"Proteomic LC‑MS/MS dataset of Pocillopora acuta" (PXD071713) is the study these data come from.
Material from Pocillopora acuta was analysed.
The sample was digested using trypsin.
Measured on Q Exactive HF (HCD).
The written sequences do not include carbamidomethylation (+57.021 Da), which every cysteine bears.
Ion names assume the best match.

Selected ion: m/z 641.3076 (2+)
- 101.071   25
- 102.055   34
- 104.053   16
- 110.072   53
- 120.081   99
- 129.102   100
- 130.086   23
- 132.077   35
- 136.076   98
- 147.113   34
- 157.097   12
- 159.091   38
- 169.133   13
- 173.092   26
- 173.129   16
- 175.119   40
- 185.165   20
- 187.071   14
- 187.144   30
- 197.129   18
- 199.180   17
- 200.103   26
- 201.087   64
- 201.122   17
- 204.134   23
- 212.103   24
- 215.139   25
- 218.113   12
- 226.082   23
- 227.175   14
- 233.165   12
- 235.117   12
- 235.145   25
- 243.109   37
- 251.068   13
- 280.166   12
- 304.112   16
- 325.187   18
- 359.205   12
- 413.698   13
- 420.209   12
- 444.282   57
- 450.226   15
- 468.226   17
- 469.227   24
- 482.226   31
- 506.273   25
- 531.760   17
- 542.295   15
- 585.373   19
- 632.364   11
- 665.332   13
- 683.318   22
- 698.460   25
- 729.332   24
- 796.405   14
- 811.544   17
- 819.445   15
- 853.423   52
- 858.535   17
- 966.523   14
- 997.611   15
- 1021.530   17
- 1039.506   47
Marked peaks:
175.119 → y1 +R
469.227 → y3 +YM
683.318 → y5 +VD
796.405 → y6 +I
853.423 → y7 +G
1039.506 → y8 +W
243.109 → b2 +NQ
226.082 → b2-NH3
101.071 → Imm-Q
104.053 → Imm-M
136.076 → Imm-Y
159.091 → Imm-W
Hits: {"NQWGIVDYMR": "99%"}
Mods: none
Mass error: +2.7 ppm
Matched intensity: 26%
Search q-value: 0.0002
Order taken from the database: N1-Q2, V6-D7, Y8-M9
Likely co-fragmented peptide: VGEGEILLISPR (2+), giving b2 157.097, y3 359.205, y5 585.373, y6 698.460, y7 811.544, y9 997.611